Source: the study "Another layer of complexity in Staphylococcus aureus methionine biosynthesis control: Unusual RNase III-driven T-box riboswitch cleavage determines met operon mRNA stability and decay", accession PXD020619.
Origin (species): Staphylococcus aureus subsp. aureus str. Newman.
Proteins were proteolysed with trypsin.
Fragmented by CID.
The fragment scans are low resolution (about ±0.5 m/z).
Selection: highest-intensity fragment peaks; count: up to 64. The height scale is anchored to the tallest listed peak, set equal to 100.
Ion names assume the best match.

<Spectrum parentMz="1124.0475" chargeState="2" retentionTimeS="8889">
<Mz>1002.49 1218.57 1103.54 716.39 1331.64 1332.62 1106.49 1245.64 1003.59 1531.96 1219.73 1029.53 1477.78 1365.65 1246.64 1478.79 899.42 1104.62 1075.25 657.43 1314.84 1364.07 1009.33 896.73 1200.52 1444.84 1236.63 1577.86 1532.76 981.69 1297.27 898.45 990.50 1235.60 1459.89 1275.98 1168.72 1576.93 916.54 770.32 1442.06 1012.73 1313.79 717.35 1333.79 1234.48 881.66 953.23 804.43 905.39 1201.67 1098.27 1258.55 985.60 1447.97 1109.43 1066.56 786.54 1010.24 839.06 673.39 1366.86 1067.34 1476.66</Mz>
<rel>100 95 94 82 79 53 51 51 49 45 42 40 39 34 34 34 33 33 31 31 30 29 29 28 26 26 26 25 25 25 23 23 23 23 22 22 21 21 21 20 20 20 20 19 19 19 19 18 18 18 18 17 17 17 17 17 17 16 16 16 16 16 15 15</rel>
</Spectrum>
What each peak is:
- y5, 657.43
- b6, 716.39
- b6+i, 717.35
- y6, 804.43
- b8-H2O, 898.45
- b8-NH3, 899.42
- y7, 905.39
- b8, 916.54
- y8, 1002.49
- y8+i, 1003.59
- b9, 1029.53
- y9, 1103.54
- y9+i, 1104.62
- y10-H2O, 1200.52
- y10-H2O+i, 1201.67
- y10, 1218.57
- y10+i, 1219.73
- b11, 1245.64
- b11+i, 1246.64
- y11, 1331.64
- y11+i, 1332.62
- y12, 1444.84
- y13, 1531.96
- y13+i, 1532.76
Proposed peptide: (+26)-NQYGNLSLLDTPTFFFGMR
Estimated confidence: 70%
Observed mass: 2246.080 Da